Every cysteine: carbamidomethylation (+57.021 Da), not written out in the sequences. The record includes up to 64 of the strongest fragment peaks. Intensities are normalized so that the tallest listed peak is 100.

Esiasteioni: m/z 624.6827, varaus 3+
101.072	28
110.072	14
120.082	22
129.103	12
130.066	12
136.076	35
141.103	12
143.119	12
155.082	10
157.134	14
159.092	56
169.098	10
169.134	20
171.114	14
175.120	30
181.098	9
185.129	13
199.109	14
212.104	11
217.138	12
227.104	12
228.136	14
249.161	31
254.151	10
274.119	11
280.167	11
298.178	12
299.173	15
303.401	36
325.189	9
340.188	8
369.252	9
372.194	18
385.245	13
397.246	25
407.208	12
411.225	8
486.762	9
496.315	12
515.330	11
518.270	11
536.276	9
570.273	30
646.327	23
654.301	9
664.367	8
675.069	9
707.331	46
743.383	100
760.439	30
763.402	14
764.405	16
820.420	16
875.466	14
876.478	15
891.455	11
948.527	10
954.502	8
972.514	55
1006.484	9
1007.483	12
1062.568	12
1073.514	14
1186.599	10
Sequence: LYPTVVVQPDGSTINIR
ID confidence: 0.90
Other contenders: none close
Modifications: none | Molecular formula: C84H138N22O26 | Calculated monoisotopic mass: 1871.0153 Da | Error: +5.9 ppm | Intensity explained: 22%
Peak annotations:
101.072 → imm(Q)
136.076 → imm(Y)
175.120 → y1
249.161 → a2
486.762 → y9(2+)
515.330 → y4
760.439 → y7
875.466 → y8
954.502 → y9-18
972.514 → y9

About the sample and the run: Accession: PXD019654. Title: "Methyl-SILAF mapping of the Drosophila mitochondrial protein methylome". The sample was obtained from Drosophila melanogaster. Proteolysis was carried out with trypsin. Fragmentation method: HCD.